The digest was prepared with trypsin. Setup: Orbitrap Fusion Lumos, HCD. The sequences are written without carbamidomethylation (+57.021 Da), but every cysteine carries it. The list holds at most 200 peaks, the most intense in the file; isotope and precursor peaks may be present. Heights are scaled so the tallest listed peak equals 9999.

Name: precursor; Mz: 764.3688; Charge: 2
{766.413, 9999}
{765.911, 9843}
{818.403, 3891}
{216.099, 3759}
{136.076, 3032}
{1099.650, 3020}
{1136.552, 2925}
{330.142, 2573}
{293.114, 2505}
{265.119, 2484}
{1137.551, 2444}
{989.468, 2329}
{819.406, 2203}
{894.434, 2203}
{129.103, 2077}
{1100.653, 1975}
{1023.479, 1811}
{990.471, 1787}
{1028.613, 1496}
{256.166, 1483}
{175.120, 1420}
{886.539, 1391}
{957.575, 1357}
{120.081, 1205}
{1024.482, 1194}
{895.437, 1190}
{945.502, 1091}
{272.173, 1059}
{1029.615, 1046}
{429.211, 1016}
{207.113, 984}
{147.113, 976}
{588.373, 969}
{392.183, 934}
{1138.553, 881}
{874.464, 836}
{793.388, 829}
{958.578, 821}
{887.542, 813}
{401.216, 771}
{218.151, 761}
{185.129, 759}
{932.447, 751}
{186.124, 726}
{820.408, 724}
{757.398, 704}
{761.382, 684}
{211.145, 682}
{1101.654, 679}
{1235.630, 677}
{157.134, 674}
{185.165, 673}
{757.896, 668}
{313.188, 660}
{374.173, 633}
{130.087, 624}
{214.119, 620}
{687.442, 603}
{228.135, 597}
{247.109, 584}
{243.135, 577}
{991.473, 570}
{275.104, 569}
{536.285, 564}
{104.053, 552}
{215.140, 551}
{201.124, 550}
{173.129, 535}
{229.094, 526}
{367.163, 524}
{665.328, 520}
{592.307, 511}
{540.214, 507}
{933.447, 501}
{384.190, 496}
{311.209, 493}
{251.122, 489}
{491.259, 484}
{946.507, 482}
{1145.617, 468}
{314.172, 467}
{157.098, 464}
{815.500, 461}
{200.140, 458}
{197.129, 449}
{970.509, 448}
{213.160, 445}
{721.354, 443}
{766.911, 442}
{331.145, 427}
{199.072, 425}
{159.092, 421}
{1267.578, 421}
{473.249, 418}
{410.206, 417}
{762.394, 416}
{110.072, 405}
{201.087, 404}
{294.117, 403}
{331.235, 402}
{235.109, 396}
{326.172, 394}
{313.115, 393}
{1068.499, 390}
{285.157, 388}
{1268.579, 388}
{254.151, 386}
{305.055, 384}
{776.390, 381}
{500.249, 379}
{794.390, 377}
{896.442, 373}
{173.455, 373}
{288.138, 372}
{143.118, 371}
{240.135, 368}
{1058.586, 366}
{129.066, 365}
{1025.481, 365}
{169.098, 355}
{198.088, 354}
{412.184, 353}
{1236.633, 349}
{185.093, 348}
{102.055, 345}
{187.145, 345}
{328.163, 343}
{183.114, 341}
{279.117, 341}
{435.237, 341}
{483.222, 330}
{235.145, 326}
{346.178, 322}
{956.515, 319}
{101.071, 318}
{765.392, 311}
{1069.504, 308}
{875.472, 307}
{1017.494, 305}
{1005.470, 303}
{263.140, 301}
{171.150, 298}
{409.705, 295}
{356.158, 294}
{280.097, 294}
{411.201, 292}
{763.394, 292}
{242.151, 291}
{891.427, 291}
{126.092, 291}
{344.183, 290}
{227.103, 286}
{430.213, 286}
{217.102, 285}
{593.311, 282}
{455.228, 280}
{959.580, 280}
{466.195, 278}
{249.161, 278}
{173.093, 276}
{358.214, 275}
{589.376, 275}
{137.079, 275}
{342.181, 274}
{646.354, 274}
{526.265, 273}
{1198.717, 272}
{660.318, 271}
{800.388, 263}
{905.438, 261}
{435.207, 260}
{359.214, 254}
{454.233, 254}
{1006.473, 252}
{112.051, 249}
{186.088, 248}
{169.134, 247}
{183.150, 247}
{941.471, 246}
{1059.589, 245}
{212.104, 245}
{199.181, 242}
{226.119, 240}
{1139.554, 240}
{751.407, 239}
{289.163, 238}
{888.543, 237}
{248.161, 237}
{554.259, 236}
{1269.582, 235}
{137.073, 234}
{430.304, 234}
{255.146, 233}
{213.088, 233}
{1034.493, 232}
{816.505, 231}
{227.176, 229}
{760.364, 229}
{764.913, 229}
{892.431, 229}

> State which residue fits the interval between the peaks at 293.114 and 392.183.
Observed 99.069, residue mass 99.068, matched to valine (V).

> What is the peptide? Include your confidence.
EYVLETQETYPR
Confidence: 99%

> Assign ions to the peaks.
101.071  Q immonium
102.055  a1
136.076  Y immonium
137.079  Y immonium M+1
175.120  y1
255.146  y2-NH3
265.119  a2
272.173  y2
275.104  b2-H2O
293.114  b2
294.117  b2 M+1
326.172  LET-H2O internal
344.183  LET internal
374.173  b3-H2O
392.183  b3
435.237  y3
536.285  y4
665.328  y5
793.388  y6
794.390  y6 M+1
894.434  y7
895.437  y7 M+1
896.442  y7 M+2
1005.470  y8-H2O
1006.473  y8-H2O M+1
1023.479  y8
1024.482  y8 M+1
1025.481  y8 M+2
1235.630  y10
1236.633  y10 M+1
Further peaks fit a co-eluting peptide: TNNVAAAAQVGTVIAK, 2+, precursor 764.43. Ions: y1 147.113, b2 216.099, y2 218.151, b3 330.142, y3 331.235, b4 429.211, y4 430.304, b5 500.249, y6 588.373, y7 687.442, y8 815.500, y9 886.539, y10 957.575, y11 1028.613, y12 1099.650, y13 1198.717